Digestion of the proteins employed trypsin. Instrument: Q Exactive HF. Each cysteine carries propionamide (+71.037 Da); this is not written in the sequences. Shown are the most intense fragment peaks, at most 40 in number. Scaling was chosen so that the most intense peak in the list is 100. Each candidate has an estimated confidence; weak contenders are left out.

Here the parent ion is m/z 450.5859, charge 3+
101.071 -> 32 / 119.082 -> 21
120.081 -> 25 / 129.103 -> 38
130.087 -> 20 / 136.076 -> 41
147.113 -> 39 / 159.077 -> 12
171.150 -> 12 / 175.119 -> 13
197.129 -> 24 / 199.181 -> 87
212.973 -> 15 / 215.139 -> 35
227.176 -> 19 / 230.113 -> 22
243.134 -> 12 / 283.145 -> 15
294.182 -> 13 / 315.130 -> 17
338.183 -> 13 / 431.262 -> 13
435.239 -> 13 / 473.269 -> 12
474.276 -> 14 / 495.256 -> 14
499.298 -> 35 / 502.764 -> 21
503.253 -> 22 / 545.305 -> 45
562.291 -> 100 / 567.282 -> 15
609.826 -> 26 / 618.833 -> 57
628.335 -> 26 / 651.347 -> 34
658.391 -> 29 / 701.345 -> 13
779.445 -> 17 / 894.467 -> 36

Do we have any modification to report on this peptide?
No, there is none to report.

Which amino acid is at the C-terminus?
Lysine, i.e. K.

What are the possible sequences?
ILTQDKGVNSFK (near certain, 99%)

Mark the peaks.
Q immonium: 101.071
F immonium: 120.081
y1-18: 129.103
y1-17: 130.087
y1: 147.113
int(LT-18): 197.129
a2: 199.181
int(LT): 215.139
b2: 227.176
int(TQ): 230.113
y2: 294.182
y4: 495.256
y9-18(2+): 502.764
y9-17(2+): 503.253
y10(2+): 562.291
y11-18(2+): 609.826
y11(2+): 618.833
y6: 651.347
y7: 779.445
y8: 894.467

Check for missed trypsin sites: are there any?
Missed cleavage count: 1; located after K6.

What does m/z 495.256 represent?
What appears at m/z 495.256 is y4, namely the last 4 residues (NSFK), charge 1+.

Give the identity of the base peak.
The peak at m/z 562.291 belongs to y10(2+), i.e. the last 10 residues (TQDKGVNSFK), charge 2+.

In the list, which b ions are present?
b2.